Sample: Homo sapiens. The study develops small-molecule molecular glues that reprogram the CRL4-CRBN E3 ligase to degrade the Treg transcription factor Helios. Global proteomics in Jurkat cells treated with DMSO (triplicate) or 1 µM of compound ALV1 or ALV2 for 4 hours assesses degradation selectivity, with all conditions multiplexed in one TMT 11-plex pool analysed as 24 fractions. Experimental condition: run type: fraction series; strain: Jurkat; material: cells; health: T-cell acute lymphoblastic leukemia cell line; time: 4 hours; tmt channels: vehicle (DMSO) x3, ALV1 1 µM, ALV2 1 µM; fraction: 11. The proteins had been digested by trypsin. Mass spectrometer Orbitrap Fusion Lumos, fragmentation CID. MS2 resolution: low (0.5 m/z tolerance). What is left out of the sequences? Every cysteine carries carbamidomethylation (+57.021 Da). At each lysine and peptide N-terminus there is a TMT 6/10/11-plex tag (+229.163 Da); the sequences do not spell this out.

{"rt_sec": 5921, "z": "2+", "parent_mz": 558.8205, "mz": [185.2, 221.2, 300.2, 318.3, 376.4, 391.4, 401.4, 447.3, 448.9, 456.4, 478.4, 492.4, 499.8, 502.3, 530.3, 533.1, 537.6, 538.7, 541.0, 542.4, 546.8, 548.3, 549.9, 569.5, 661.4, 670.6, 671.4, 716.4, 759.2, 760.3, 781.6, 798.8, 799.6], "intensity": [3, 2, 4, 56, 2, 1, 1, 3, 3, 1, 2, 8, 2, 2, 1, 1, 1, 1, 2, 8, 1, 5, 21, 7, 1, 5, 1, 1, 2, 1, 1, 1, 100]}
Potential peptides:
* IIITEPSD, 0.99
Elemental formula: C47[13C]4H86N9[15N]O17
Precursor mass error: -1.1 ppm
Matched intensity: 80%
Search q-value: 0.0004
Protein match: SAM domain-containing protein SAMSN-1 (SAMSN1, Q9NSI8)
Measured neutral mass: 1115.626 Da
Residues whose order the peaks leave open: I1-I3, P6-D8
Annotation:
ion	m/z
b5	799.6
y3	318.3
parent-H2O(2+)	549.9
b3	569.5
b4	670.6
y5	548.3
y3-H2O	300.2
y4	447.3
b4+i	671.4